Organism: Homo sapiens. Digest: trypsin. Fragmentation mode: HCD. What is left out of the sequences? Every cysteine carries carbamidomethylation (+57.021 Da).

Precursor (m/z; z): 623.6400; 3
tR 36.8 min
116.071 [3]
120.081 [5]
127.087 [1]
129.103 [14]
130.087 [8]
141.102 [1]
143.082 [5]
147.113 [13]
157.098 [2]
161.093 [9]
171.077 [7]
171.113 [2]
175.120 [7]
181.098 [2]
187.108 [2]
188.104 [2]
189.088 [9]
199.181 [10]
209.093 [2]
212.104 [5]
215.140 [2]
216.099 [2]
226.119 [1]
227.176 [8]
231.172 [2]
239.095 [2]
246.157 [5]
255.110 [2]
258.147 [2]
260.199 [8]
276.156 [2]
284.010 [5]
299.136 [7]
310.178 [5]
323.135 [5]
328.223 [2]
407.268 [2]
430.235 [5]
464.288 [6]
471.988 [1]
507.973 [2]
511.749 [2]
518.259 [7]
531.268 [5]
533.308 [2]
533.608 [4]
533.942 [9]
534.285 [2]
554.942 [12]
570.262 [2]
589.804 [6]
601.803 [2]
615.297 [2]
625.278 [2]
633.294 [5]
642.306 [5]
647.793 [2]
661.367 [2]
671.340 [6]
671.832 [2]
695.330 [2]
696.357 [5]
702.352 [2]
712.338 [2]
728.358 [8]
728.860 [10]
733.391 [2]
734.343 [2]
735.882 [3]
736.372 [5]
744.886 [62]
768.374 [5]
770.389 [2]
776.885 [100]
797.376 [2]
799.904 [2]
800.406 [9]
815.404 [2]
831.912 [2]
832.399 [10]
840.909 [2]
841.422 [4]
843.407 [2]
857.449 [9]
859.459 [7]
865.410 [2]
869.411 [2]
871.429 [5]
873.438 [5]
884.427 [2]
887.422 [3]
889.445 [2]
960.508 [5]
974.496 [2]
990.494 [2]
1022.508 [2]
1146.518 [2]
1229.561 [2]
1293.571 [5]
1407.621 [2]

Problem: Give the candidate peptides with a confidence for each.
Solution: {"TSQPNYRPQGM(+15.99)EGFLK": "99%"}

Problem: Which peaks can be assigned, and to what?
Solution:
y_1: 147.113
y_2: 260.199
y_3: 407.268
y_4: 464.288
y_7: 797.376
y_9: 1022.508
y_9(2+): 511.749
y_10(2+): 589.804
y_11(2+): 671.340
y_12(2+): 728.358
y_13(2+): 776.885
y_13(3+): 518.259
y_14(2+): 840.909
y_15(2+): 884.427
b_2: 189.088
y_1-18: 129.103
y_1-17: 130.087
y_7-64: 733.391
y_12-64(2+): 696.357
y_13-64(2+): 744.886
y_13-17(2+): 768.374
y_14-18(2+): 831.912
y_14-17(2+): 832.399
b_2-18: 171.077
b_3-18: 299.136
a_2: 161.093
int. PNYR: 531.268
imm. F: 120.081
y_12(2+)+i: 728.860